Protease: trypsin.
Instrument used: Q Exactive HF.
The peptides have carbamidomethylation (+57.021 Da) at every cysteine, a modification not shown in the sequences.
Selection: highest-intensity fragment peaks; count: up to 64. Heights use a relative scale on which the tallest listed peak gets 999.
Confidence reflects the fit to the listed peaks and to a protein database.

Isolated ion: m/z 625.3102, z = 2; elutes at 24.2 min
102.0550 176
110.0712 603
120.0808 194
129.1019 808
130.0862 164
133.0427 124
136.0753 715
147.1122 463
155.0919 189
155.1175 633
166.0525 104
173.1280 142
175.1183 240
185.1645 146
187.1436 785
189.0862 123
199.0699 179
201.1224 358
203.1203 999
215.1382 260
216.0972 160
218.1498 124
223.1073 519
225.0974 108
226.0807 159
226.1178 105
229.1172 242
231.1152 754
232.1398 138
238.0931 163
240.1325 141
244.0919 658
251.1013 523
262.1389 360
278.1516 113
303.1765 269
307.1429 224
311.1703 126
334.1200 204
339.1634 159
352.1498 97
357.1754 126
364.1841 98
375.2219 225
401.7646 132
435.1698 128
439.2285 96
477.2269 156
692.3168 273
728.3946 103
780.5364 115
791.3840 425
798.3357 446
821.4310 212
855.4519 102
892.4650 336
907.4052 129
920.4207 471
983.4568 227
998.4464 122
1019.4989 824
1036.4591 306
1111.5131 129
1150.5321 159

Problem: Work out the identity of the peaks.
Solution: 147.1122 y1 +K, 477.2269 y4 +SNE, 692.3168 y6 +NT, 791.3840 y7 +V, 920.4207 y8 +E, 1019.4989 y9 +V, 1150.5321 y10 +M, 231.1152 b2 +VM, 129.1019 y1-H2O, 130.0862 y1-NH3, 203.1203 a2, 102.0550 immonium E

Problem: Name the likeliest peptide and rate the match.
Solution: VMVEVNTSNEK [confident]